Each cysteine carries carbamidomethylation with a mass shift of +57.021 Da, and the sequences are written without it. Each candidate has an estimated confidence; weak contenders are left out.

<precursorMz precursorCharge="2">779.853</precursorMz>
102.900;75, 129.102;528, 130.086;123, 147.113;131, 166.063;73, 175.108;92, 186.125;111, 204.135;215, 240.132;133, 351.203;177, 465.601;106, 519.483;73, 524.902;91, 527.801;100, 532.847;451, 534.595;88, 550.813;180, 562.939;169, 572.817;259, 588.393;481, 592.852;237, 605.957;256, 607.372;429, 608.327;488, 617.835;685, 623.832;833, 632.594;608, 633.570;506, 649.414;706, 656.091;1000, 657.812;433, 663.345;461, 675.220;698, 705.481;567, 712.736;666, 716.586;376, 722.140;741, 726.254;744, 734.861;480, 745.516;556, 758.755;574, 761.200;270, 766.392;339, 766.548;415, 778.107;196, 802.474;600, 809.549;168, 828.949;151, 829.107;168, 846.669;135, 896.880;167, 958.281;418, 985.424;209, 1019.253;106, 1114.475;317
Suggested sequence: TTNKETNMQCFGK, probability 90%
Mods: only the fixed ones
Molecular formula: C63H103N19O23S2
Taxon: Trypanosoma brucei
Peak identities:
ion	m/z
y1-H2O	129.102
y1-NH3	130.086
y1	147.113
a2	175.108
y2-H2O	186.125
y2	204.135
y3	351.203
y8	985.424
y9	1114.475

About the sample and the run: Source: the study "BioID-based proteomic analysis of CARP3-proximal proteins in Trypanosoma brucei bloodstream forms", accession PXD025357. The origin of the sample is Trypanosoma brucei. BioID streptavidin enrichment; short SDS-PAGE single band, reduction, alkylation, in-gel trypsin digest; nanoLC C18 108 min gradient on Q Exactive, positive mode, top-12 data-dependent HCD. Sample details: material: cells; time: bloodstream form. For digestion, trypsin was used. Instrument of acquisition: Q Exactive. The peak lists were processed by MaxQuant, which moves fragments of known charge to their 1+ m/z.